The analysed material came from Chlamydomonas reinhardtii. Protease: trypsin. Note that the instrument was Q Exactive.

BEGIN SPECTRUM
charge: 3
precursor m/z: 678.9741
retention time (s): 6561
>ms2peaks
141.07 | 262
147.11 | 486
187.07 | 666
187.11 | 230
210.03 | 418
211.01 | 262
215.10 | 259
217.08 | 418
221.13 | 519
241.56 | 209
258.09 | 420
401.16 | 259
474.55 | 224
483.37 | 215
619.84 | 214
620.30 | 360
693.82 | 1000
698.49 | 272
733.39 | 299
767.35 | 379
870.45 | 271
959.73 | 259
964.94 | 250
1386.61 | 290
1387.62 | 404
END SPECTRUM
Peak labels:
y1 147.11
b2 187.07
int(DV-CO) 187.11
int(DV) 215.10
int(DT) 217.08
int(PC[Carbamidomethyl]) 258.09
b4 401.16
y5 620.30
y11(2+) 693.82
y6 733.39
y12(2+) 767.35
y7 870.45
y11 1386.61
y11 isotope 1387.62
Proposed sequence: ADVDTFPC[Carbamidomethyl]C[Carbamidomethyl]VHLASWEK (99%)
Modified residues: carbamidomethylation on C8 and carbamidomethylation on C9
Formula: C89H131N23O28S2
Matched intensity: 65%
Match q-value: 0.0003
Source protein: Uncharacterized protein (CHLRE_09g388200v5, A8IZK3)
Protein's organism: Chlamydomonas reinhardtii
Measured neutral mass: 2033.900 Da
Order not shown by the fragments: A1-D2, V3-D4, P7-V10, A13-E16